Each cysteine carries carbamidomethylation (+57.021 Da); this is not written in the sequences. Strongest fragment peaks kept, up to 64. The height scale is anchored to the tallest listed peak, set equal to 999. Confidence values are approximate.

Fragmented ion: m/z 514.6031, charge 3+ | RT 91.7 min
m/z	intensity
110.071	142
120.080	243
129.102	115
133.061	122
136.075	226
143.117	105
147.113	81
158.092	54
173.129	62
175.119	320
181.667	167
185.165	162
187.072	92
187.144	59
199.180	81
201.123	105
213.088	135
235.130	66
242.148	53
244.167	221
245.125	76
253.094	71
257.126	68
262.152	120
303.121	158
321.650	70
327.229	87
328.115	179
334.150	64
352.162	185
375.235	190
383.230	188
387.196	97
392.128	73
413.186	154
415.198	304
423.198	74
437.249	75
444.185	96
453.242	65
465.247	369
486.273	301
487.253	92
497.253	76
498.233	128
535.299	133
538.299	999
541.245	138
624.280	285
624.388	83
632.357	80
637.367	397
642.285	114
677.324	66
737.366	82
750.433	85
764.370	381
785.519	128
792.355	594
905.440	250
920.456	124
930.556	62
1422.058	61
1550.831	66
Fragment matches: 110.071 immonium H, 136.075 immonium Y, 158.092 y1-NH3+, 173.129 int. LS-CO, 175.119 y1+, 201.123 int. LS, 213.088 int. PD, 245.125 y2-NH3+, 253.094 b2+, 262.152 y2+, 328.115 int. PDD, 334.150 b3-H2O+, 352.162 b3+, 375.235 y3+, 437.249 a4+, 465.247 b4+, 538.299 y4+, 637.367 y5+, 677.324 b6+, 792.355 b7+, 905.440 b8+
Ranking:
- HDVLPDDLVYLSR - very strong
Modifications: none | Monoisotopic mass: 1540.7886 Da | Error: -0.7 ppm | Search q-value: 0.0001 | From protein: Conserved protein (Rv0074, O53619) | Measured neutral mass: 1540.787 Da | Order not shown by the fragments: H1-D2, P5-D6

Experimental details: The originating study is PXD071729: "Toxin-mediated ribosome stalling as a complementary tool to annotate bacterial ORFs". The origin of the sample is Mycobacterium tuberculosis H37Rv. Protease for the digest: trypsin. What were the spectra measured on? Orbitrap Eclipse.